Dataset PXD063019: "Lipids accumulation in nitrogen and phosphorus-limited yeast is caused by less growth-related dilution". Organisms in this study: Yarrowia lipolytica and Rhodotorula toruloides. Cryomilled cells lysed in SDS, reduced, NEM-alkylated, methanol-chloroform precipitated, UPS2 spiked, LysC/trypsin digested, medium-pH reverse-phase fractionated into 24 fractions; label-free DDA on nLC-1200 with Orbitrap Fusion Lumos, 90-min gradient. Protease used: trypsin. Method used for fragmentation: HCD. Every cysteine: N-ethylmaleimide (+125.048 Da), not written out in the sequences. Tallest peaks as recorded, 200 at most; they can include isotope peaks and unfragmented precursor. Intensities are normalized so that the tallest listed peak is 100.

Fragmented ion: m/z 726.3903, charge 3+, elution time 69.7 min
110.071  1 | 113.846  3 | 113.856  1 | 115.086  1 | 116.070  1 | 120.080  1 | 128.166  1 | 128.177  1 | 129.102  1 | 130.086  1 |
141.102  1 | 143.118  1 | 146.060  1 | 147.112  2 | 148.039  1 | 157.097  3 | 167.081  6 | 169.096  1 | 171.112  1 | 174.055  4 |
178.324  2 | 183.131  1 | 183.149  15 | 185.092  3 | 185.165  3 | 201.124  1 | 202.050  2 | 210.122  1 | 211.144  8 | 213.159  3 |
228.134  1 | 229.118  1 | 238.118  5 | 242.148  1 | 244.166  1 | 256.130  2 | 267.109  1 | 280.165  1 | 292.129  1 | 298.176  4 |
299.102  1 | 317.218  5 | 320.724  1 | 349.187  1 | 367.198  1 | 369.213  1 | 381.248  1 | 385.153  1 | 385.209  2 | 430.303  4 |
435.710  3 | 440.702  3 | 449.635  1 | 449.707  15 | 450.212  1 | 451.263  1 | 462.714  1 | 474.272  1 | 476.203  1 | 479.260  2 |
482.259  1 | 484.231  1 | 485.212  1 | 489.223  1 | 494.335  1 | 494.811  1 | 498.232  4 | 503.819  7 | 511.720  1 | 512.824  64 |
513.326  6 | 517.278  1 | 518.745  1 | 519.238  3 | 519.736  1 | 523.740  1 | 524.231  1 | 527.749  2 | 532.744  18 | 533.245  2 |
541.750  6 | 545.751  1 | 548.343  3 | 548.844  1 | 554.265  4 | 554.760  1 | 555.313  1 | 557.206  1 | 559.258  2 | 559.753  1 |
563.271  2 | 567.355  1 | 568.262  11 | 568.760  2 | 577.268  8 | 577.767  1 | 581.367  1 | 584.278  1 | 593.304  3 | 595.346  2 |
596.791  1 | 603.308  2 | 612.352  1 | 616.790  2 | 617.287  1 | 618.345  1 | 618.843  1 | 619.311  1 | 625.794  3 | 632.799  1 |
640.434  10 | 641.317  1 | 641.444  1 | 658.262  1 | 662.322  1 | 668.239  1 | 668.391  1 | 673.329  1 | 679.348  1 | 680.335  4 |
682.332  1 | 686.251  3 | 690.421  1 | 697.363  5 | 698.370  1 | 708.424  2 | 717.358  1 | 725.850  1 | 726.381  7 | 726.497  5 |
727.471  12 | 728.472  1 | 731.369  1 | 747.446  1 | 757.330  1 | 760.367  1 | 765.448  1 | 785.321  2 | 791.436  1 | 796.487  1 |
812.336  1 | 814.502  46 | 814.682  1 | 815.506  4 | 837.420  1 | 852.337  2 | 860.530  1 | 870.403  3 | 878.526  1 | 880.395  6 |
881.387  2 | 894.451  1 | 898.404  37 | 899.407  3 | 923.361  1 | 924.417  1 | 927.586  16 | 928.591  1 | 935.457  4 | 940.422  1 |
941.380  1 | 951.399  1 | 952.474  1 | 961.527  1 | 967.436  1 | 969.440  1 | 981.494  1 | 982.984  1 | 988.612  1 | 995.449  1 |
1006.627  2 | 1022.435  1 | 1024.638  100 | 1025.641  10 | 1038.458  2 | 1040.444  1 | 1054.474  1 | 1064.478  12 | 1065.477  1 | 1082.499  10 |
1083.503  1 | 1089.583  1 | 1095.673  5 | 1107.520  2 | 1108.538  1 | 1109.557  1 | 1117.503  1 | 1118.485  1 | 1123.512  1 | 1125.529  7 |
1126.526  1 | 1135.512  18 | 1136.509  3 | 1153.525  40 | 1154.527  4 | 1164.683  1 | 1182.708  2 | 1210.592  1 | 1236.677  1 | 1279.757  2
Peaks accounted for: {"110.071": "imm(H)", "129.102": "y1-H2O", "130.086": "y1-NH3", "141.102": "internal-AP-CO", "143.118": "internal-IG-CO", "147.112": "y1", "157.097": "internal-PS-CO", "167.081": "internal-PS-H2O", "169.096": "internal-AP", "171.112": "internal-IG", "183.149": "internal-PL-CO", "185.092": "internal-PS", "185.165": "a2", "201.124": "internal-LS", "211.144": "internal-PL", "213.159": "b2", "229.118": "internal-VE", "238.118": "internal-PSA-H2O", "256.130": "internal-PSA", "267.109": "internal-EH", "280.165": "internal-PLS-H2O", "298.176": "internal-PLS", "317.218": "y3", "320.724": "y6 2+", "369.213": "internal-SAPL", "381.248": "internal-PIIG", "385.209": "internal-PLSS", "430.303": "y4", "440.702": "b7-H2O 2+", "449.707": "b7 2+", "450.212": "b7 2+ isotope", "451.263": "a4", "479.260": "b4", "482.259": "internal-PLSSP", "489.223": "b8-H2O 2+", "494.335": "internal-PIIGL", "498.232": "b8 2+", "503.819": "y10-H2O 2+", "512.824": "y10 2+", "513.326": "y10 2+ isotope", "532.744": "b9-H2O 2+", "533.245": "b9-H2O 2+ isotope", "541.750": "b9 2+", "548.343": "y11 2+", "548.844": "y11 2+ isotope", "557.206": "internal-HNSW(+31.99)", "568.262": "b10-H2O 2+", "568.760": "b10-H2O 2+ isotope", "577.268": "b10 2+", "577.767": "b10 2+ isotope", "593.304": "b5", "595.346": "internal-PLSSPI", "616.790": "b11-H2O 2+", "617.287": "b11-H2O 2+ isotope", "625.794": "b11 2+", "640.434": "y6", "662.322": "b6-H2O", "673.329": "b12-H2O 2+", "680.335": "b6", "682.332": "b12 2+", "760.367": "b14-H2O 2+", "796.487": "y8-H2O", "814.502": "y8", "815.506": "y8 isotope", "880.395": "b7-H2O", "881.387": "b7-NH3", "898.404": "b7", "899.407": "b7 isotope", "927.586": "y9", "928.591": "y9 isotope", "995.449": "b8", "1006.627": "y10-H2O", "1024.638": "y10", "1025.641": "y10 isotope", "1064.478": "b9-H2O", "1065.477": "b9-H2O isotope", "1082.499": "b9", "1083.503": "b9 isotope", "1095.673": "y11", "1125.529": "a10", "1126.526": "a10 isotope", "1135.512": "b10-H2O", "1136.509": "b10-H2O isotope", "1153.525": "b10", "1154.527": "b10 isotope", "1164.683": "y12-H2O", "1182.708": "y12", "1279.757": "y13"}
Call: LVEHNSW(+31.99)PSAPLSSPIIGLK [0.90]
Chemical formula: C99H157N25O30
Theoretical neutral mass: 2176.1528 Da
Mass error: -1.7 ppm
Intensity explained: 80%
Bonds covered: 14 of 19
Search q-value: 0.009
Observed mass: 2176.149 Da
Order not shown by the fragments: L1-V2, E3-H4, P15-I16, G18-L19